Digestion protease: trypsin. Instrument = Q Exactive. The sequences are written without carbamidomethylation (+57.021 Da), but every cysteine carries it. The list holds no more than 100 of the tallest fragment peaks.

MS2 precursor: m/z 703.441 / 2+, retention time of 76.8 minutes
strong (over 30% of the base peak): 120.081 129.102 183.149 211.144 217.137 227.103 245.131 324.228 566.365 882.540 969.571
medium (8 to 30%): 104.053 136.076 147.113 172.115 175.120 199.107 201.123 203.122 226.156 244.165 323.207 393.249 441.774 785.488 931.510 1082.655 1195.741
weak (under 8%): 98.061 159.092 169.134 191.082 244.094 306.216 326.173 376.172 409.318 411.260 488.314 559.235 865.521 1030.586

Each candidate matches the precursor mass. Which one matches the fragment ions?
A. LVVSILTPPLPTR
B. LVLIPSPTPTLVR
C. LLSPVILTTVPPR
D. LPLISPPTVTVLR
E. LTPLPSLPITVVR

LPLISPPTVTVLR (D).

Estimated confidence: very high
Marked peaks: 175.120 y1, 488.314 y4, 785.488 y7, 393.249 y7²⁺, 882.540 y8, 441.774 y8²⁺, 969.571 y9, 1082.655 y10, 1195.741 y11, 211.144 b2, 324.228 b3, 865.521 y8-NH3, 306.216 b3-H2O, 183.149 a2, 199.107 int(PT), 201.123 int(IS), 411.260 int(PLIS)